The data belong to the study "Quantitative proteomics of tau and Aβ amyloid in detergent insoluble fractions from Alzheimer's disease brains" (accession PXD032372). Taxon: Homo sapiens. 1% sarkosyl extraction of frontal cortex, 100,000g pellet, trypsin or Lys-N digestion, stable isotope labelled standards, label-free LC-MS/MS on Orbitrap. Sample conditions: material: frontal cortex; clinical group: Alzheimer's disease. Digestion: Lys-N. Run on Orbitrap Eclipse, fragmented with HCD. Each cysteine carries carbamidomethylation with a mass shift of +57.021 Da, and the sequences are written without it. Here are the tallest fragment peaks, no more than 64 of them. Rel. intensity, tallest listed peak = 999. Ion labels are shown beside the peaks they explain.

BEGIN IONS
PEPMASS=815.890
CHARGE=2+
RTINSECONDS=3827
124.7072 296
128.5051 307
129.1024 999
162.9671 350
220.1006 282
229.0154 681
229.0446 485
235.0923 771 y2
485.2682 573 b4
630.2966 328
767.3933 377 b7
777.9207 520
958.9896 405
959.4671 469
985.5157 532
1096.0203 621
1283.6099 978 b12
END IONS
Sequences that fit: {"KQDLPNAMNAAEITD": 0.90}
Mods: none; Molecular formula: C67H111N19O26S; Backbone bonds with an ion: 4 of 14; Observed mass: 1629.765 Da